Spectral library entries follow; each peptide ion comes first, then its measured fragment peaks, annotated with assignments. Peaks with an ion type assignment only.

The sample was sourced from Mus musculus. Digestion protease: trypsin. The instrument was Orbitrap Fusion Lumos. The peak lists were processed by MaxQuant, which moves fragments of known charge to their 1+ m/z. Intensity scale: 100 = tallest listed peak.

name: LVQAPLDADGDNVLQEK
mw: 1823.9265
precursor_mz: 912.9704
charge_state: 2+
peak_mz: [172.108, 185.165, 200.103, 213.160, 228.133, 276.155, 326.172, 341.219, 386.208, 404.213, 412.255, 517.301, 730.415, 797.903, 902.455, 1017.490, 1088.526, 1203.551, 1316.607, 1395.679, 1413.690, 1484.735]
rel: [3, 12, 10, 6, 6, 2, 6, 24, 4, 3, 8, 8, 9, 4, 15, 10, 12, 20, 5, 4, 100, 8]
annotation: ["internal-QA-CO", "a2", "internal-QA", "b2", "internal-VQ", "y2", "internal-PLD", "b3", "y3-H2O", "y3", "b4", "y4", "y6", "y15-H2O^2+", "y8", "y9", "y10", "y11", "y12", "y13-H2O", "y13", "y14"]
ID confidence: 0.99